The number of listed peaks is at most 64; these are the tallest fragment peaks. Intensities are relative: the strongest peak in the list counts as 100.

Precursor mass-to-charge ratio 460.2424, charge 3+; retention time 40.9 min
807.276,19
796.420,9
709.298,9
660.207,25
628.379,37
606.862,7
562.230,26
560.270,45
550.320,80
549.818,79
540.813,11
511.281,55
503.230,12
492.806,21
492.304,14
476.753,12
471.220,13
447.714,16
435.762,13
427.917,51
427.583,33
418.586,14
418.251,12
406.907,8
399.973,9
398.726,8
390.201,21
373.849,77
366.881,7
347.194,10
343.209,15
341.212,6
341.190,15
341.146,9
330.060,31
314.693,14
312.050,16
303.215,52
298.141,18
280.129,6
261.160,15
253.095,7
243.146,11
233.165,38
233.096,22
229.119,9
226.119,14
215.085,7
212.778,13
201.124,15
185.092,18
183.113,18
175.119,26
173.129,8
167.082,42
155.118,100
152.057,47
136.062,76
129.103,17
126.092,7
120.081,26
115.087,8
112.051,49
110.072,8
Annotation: 175.119 is y1; 303.215 is y2; 628.379 is y5; 314.693 is y5^2; 435.762 is y7^2; 492.304 is y8^2; 549.818 is y9^2; 366.881 is y9^3; 540.813 is y9-18^2; 183.113 is b2-98; 298.141 is b3-98; 253.095 is a2; 427.583 is parent-98^3; 427.917 is parent-98^3 13C; 550.320 is y9^2 13C
Sequence: S[+79.9663]IDLNKPIDKR
Assignment confidence: 99%
Chemical formula: C56H100N17O21P; Calculated mass: 1377.7017 Da; Matched intensity: 30%; Bond coverage: 6 of 10; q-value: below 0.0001; Taxon: Homo sapiens; Precursor neutral mass: 1377.705 Da; Residues the ladder does not order: S1-I2, N5-K6, P7-D9

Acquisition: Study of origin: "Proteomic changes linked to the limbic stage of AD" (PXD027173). Sample species: Homo sapiens. Experimental condition: material: brain tissue, entorhinal cortex; clinical group: Alzheimer's disease (Braak stage III-IV); extract: Fe(III)-IMAC phosphopeptide enrichment. Digestion of the proteins employed trypsin. Acquisition details: instrument Q Exactive HF, fragmentation HCD.